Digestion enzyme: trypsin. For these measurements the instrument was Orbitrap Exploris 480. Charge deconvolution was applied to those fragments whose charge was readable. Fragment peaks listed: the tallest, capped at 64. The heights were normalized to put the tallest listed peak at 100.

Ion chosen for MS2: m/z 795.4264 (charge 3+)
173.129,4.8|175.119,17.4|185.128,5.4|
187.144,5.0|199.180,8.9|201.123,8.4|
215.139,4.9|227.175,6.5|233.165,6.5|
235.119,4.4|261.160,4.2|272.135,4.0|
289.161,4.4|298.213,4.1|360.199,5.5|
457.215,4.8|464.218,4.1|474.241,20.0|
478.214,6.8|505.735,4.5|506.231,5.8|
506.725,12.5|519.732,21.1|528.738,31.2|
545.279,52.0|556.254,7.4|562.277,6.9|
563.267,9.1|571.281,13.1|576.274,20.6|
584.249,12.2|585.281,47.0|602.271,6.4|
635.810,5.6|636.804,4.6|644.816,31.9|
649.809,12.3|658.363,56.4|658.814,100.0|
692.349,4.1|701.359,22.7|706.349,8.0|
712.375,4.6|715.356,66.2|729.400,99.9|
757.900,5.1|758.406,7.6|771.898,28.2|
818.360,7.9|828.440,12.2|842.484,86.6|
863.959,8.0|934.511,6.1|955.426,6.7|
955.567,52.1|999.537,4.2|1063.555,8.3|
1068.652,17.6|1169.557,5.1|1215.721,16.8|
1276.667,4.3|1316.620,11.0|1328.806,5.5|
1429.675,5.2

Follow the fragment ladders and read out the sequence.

A neutral mass of 2383.257 Da follows from the precursor at m/z 795.4264 with charge 3+.

y ladder as read from the C-terminus, with water plus a proton (19.018) as the base:
y1 175.119: +156.101 = R
y2 289.161: +114.042 = N
y3 360.199: +71.038 = A
y4 474.241: +114.042 = N
y5 545.279: +71.038 = A
y6 658.363: +113.084 = L/I
y7 729.400: +71.037 = A
y8 842.484: +113.084 = L/I
y9 955.567: +113.083 = L/I
y10 1068.652: +113.085 = L/I
y11 1215.721: +147.069 = F
y12 1328.806: +113.085 = L/I
Spacing between the final y ion and MH+: 1055.46 = an open gap

Start at 1.007 (a proton) and follow the b series from the N-terminus:
b2 201.123: +200.116 = tentatively L/I + S, or T + V, order unknown
b? 584.249: +383.126 = an open gap
b? 818.360: +234.111 = tentatively A + Y, or F + S, or H + P, order unknown
b? 955.426: +137.066 = H
b? 1169.557: +214.131 = tentatively L/I + T, order unknown
b? 1316.620: +147.063 = F

Between the cleavages of b 955.426 and y 1328.806, by the precursor mass: 101.04 = T

These singly charged ions give only part of the sequence: [gap 200.116][gap 383.126][gap 234.111]HTLFLLLALANANR. L is written for L/I.

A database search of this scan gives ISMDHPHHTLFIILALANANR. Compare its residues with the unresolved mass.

The gap of 200.116 is IS, calculated 200.116.
The gap of 383.126 is MDH, calculated 383.126.
The gap of 234.111 is PH, calculated 234.112.
Its calculated mass is 2383.258 Da, and the precursor gives 2383.257.

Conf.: 0.99
Fragment ions: 658.814 -> b(11)++, 729.400 -> y(7)+, 842.484 -> y(8)+, 715.356 -> b(12)++, 658.363 -> y(6)+, 955.567 -> y(9)+, 545.279 -> y(5)+, 585.281 -> b(10)++, 528.738 -> b(9)++, 771.898 -> b(13)++, 519.732 -> b(9)-H2O++, 576.274 -> b(10)-H2O++, 474.241 -> y(4)+, 1068.652 -> y(10)+, 175.119 -> y(1)+, 1215.721 -> y(11)+, 649.809 -> b(11)-H2O++, 584.249 -> b(5)+, 828.440 -> b(14)++, 1316.620 -> b(11)+, 199.180 -> int II-CO, 201.123 -> b(2)+, 706.349 -> b(12)-H2O++, 863.959 -> b(15)++, 818.360 -> b(7)+, 556.254 -> a(5)+, 478.214 -> b(8)++, 955.426 -> b(8)+, 233.165 -> int LF-CO, 227.175 -> int II, 1328.806 -> y(12)+, 360.199 -> y(3)+, 185.128 -> int LA, 1169.557 -> b(10)+, 187.144 -> int TL-CO, 215.139 -> int TL, 457.215 -> y(4)-NH3+, 173.129 -> a(2)+, 712.375 -> y(7)-NH3+, 289.161 -> y(2)+, 235.119 -> int HP, 261.160 -> int LF, 298.213 -> int ILA, 272.135 -> y(2)-NH3+